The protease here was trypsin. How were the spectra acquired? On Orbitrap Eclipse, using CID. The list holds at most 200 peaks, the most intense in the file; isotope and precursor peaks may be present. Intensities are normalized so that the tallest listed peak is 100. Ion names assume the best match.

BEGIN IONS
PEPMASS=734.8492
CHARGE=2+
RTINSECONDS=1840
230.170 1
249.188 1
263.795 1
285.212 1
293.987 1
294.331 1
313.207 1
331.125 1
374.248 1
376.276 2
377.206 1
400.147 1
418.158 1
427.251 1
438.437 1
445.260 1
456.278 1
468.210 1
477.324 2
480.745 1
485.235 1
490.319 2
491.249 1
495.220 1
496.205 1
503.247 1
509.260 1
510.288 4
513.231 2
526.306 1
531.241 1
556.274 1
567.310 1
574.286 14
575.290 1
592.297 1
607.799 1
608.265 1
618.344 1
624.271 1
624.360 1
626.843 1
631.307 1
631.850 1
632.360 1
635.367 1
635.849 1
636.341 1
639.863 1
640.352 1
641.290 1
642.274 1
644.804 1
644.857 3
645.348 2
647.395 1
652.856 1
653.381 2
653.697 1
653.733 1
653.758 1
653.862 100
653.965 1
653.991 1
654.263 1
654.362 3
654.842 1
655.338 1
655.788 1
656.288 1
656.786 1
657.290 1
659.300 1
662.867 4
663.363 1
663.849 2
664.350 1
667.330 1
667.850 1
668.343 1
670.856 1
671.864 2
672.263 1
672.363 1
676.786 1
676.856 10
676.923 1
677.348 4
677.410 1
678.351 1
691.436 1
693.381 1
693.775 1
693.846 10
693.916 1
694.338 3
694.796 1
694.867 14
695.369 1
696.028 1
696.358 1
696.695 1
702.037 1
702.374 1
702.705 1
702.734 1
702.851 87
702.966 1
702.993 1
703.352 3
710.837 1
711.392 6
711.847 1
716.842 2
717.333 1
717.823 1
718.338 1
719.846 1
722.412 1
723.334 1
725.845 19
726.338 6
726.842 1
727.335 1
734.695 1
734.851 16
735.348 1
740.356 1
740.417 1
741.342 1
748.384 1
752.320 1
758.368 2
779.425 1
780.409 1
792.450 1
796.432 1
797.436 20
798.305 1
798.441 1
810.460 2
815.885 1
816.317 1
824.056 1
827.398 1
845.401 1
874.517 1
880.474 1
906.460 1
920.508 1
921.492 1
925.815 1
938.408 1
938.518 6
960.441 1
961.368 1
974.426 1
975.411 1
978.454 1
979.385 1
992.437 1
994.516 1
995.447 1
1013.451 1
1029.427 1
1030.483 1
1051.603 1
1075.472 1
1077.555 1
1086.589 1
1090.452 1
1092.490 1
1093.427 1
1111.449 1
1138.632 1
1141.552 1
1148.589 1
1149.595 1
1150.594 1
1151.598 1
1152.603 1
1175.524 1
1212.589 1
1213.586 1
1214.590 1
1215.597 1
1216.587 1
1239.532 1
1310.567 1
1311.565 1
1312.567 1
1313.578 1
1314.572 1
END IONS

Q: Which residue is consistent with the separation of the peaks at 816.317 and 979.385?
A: The step is 163.068; tyrosine (Y) has residue mass 163.063 and matches it.

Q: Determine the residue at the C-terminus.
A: Lysine [K].

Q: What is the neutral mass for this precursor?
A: 1467.684 Da, where the mass equals 2 times (m/z − 1.00728).

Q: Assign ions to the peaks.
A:
376.276,y1+ +K[TMT6plex]
490.319,y2+ +N
653.381,y3+ +Y
740.417,y4+ +S
797.436,y5+ +G
978.454,y6+ +T[Phospho]
1092.490,y7+ +N
377.206,b1+ +[TMT6plex]-M[Oxidation]
491.249,b2+ +N
672.263,b3+ +T[Phospho]
816.317,b5+ +GS
979.385,b6+ +Y
1093.427,b7+ +N
635.367,y3-H2O+
779.425,y5-H2O+
780.409,y5-NH3+
880.474,y6-H3PO4+
960.441,y6-H2O+
994.516,y7-H3PO4+
1075.472,y7-NH3+
427.251,b2-CH4SO+
574.286,b3-H3PO4+
608.265,b3-CH4SO+
631.307,b4-H3PO4+
752.320,b5-CH4SO+
798.305,b5-H2O+
961.368,b6-H2O+
995.447,b7-H3PO4+
1029.427,b7-CH4SO+
702.851,precursor-CH4SO++
725.845,precursor-H2O++
734.851,precursor++
230.170,cleaved tag
575.290,b3-H3PO4+ isotope
703.352,precursor-CH4SO++ isotope
735.348,precursor++ isotope
798.441,y5+ isotope

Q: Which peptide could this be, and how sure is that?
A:
#1 [TMT6plex]-M[Oxidation]NT[Phospho]GSYNK[TMT6plex] (95%)

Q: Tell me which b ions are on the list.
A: b1, b2, b3, b5, b6 and b7.

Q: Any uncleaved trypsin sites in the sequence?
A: No missed sites.

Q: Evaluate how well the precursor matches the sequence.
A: The theoretical m/z is 734.8490, which gives an error of +0.3 ppm.